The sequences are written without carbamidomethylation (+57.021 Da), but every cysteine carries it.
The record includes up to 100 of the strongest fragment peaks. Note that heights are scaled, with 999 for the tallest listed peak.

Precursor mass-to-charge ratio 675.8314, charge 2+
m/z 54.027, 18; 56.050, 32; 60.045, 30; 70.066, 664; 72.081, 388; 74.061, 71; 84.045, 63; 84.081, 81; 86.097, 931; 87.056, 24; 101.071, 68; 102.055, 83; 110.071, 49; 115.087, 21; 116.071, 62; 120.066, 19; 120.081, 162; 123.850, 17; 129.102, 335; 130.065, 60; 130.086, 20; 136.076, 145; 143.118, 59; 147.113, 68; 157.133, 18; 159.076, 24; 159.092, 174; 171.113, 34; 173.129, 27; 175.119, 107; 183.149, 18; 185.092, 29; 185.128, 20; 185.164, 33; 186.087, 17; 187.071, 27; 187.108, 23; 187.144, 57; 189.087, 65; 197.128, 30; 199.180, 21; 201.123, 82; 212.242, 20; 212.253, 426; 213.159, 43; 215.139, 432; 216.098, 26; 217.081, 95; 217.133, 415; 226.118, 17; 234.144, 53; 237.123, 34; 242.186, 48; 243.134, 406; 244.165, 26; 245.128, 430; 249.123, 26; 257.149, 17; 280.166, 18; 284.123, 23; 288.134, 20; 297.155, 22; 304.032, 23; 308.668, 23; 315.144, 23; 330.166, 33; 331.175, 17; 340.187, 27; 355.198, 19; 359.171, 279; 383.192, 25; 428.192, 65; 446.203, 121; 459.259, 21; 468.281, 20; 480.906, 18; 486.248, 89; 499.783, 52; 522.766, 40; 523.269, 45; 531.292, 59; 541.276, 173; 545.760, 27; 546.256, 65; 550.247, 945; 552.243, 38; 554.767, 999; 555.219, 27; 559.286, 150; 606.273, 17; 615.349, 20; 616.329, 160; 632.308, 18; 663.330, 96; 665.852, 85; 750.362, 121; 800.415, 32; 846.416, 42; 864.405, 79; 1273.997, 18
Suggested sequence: LEPFNSIPM(ox)MR
Chance of being right: 0.50
Alternatives: LEPFNSIPMM(ox)R, probability 0.50
These differ only in where the modification sits.
Measured neutral mass: 1349.648 Da
Peak labels for the first candidate:
ion	m/z
y1	175.119
y4	550.247
y5	663.330
y6	750.362
y7	864.405
y9++	554.767
b2	243.134
b3	340.187
y4-CH4SO	486.248
y9-CH4SO++	522.766
y9-H2O++	545.760
y9-NH3++	546.256
a2	215.139
internal SI-CO	173.129
internal SI	201.123
internal PF-CO	217.133
internal PF	245.128
internal PFN	359.171
internal PFNS	446.203
internal PFNSI	559.286
immonium S	60.045
immonium P	70.066
immonium E-H2O	84.045
immonium L/I	86.097
immonium N	87.056
immonium E	102.055
immonium F	120.081
y9-CH4SO++ isotope	523.269

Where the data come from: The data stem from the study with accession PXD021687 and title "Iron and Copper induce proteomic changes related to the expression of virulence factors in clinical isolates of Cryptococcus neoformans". Sample organism: Cryptococcus neoformans VNI. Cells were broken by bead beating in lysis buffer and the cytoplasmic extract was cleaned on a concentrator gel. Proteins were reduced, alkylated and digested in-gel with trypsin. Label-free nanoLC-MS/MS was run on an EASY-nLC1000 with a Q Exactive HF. Experimental condition: strain: clinical isolate 2807 (VNI); material: cytoplasmic protein extract of yeast cells; medium: minimal medium. Proteins were subjected to digestion with trypsin. Measurements were performed with Q Exactive HF as the instrument.